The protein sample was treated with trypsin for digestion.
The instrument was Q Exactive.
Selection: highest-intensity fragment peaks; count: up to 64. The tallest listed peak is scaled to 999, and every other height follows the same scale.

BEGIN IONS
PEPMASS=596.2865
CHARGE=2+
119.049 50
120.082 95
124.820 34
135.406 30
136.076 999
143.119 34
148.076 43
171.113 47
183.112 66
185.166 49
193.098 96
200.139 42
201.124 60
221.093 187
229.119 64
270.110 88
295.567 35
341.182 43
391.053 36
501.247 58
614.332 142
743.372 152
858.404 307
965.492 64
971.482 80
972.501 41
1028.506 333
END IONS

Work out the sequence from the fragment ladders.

At charge 2+, a precursor m/z of 596.2865 gives a neutral mass of 1190.558 Da.

y series (read from the C-terminus; start 19.018, water plus a proton):
y 501.247: +482.229 = an unread stretch
y 614.332: +113.085 = L/I
y 743.372: +129.040 = E
y 858.404: +115.032 = D
y 971.482: +113.078 = L/I
y 1028.506: +57.024 = G
Subtract the last y ion from the whole peptide (MH+): 163.06 = Y

So far the sequence reads YGLDEL{482.229}, with masses in place of the unread parts. Each L may be isoleucine.

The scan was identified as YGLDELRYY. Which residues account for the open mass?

- RYY: calculated 482.228, observed 482.229
Total: 1190.561 Da calculated, 1190.558 Da from the precursor.

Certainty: very strong, 99%
Peak labels: 501.247 -> y3; 614.332 -> y4; 743.372 -> y5; 858.404 -> y6; 971.482 -> y7; 1028.506 -> y8; 221.093 -> b2; 193.098 -> a2; 143.119 -> int(GL-CO); 171.113 -> int(GL); 201.124 -> int(LD-CO); 229.119 -> int(LD); 136.076 -> imm(Y)